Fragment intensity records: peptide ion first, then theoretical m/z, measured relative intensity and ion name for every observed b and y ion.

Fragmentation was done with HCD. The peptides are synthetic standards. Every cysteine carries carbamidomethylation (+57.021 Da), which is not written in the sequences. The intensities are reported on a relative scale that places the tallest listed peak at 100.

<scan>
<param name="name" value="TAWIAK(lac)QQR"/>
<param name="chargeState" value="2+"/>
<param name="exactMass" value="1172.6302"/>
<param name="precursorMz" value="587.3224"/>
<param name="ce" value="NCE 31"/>
<moz>173.092 175.119 303.178 359.171 372.208 431.236 472.255 500.267 501.280 631.352 702.389 815.473 999.526 1001.553</moz>
<intensity>35.6 28.2 9.1 42.6 0.2 12.3 5.6 0.5 9.4 34.4 100.0 56.8 0.9 25.2</intensity>
<ion>"b2" "y1" "y2" "b3" "b6^2" "y3" "b4" "b8^2" "y7^2" "y4" "y5" "y6" "b8" "y7"</ion>
</scan>

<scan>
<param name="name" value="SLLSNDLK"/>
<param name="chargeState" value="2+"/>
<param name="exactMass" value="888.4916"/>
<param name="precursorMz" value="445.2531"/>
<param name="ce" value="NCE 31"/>
<moz>147.113 201.123 260.197 314.207 345.195 375.224 401.737 489.267 515.282 576.299 630.309 689.383 802.467</moz>
<intensity>22.4 57.9 20.1 4.9 1.6 4.3 0.5 12.6 8.0 51.5 1.6 100.0 1.9</intensity>
<ion>"y1" "b2" "y2" "b3" "y6^2" "y3" "y7^2" "y4" "b5" "y5" "b6" "y6" "y7"</ion>
</scan>

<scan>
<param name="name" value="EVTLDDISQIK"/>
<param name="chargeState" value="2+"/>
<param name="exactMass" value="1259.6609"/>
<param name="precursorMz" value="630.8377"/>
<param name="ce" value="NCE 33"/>
<moz>147.113 229.118 260.197 330.166 443.250 466.258 818.425 931.509 1032.557</moz>
<intensity>1.9 39.9 0.6 35.9 2.5 0.9 100.0 26.8 37.5</intensity>
<ion>"y1" "b2" "y2" "b3" "b4" "y8^2" "y7" "y8" "y9"</ion>
</scan>

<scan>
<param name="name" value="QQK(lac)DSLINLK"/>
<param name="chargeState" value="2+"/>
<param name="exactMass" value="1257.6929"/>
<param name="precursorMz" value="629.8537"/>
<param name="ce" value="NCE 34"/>
<moz>147.113 257.124 260.197 374.240 457.241 487.324 501.795 600.408 687.440 802.467 1002.583</moz>
<intensity>72.2 23.0 52.5 100.0 8.8 37.5 9.1 19.0 55.1 86.8 58.5</intensity>
<ion>"y1" "b2" "y2" "y3" "b3" "y4" "y8^2" "y5" "y6" "y7" "y8"</ion>
</scan>

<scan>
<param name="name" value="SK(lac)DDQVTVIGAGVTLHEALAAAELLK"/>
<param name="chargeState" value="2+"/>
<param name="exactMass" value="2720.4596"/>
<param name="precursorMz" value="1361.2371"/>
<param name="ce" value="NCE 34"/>
<moz>147.113 260.197 288.155 373.281 403.182 502.324 518.209 573.361 644.398 646.268 715.435 745.336 828.519 846.384 899.556 945.452 989.073 1028.599 1038.607 1058.536 1165.658 1278.742 1379.789 1478.858 1535.879 1606.916 1663.938 1777.022 1876.090 1977.138</moz>
<intensity>12.2 24.5 99.7 17.5 70.1 12.4 53.0 20.9 28.6 66.1 20.2 44.5 9.0 24.6 34.7 19.2 12.6 22.3 6.5 7.2 45.0 13.3 36.5 7.5 43.0 19.0 100.0 64.3 12.8 25.4</intensity>
<ion>"y1" "y2" "b2" "y3" "b3" "y4" "b4" "y5" "y6" "b5" "y7" "b6" "y8" "b7" "y9" "b8" "y20^2" "y10" "y21^2" "b9" "y11" "y12" "y13" "y14" "y15" "y16" "y17" "y18" "y19" "y20"</ion>
</scan>

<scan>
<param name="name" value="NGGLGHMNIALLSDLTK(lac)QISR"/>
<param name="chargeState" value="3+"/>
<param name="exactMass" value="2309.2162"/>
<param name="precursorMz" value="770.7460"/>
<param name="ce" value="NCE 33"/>
<moz>172.072 175.119 229.093 262.151 342.177 352.208 375.235 391.174 402.732 447.716 459.274 483.235 503.294 536.258 539.777 596.319 639.835 667.298 697.348 703.410 781.341 804.457 894.425 917.541 965.462 1032.568 1078.546 1119.600 1191.630 1232.684 1278.662 1345.769 1393.689 1416.806 1506.773 1607.821</moz>
<intensity>6.9 27.7 7.3 39.8 1.8 2.7 20.3 7.1 4.2 19.7 3.1 18.9 34.8 9.4 8.0 2.2 2.4 11.4 1.2 48.0 33.1 82.1 30.1 43.8 83.1 50.8 59.8 100.0 11.8 32.2 3.2 14.8 6.2 2.9 2.1 3.0</intensity>
<ion>"b2" "y1" "b3" "y2" "b4" "y5^2" "y3" "b8^2" "y6^2" "b9^2" "y7^2" "b10^2" "y4" "b6" "b11^2" "b12^2" "b13^2" "b7" "b14^2" "y5" "b8" "y6" "b9" "y7" "b10" "y8" "b11" "y9" "b12" "y10" "b13" "y11" "b14" "y12" "b15" "b16"</ion>
</scan>

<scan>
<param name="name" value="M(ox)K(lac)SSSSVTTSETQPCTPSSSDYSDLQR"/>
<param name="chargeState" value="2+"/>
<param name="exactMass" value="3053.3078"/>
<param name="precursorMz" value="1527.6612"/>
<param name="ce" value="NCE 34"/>
<moz>175.119 348.159 416.262 435.191 781.384 1254.560</moz>
<intensity>13.2 50.9 53.5 19.0 48.0 100.0</intensity>
<ion>"y1" "b2" "y3" "b3" "y6" "y11"</ion>
</scan>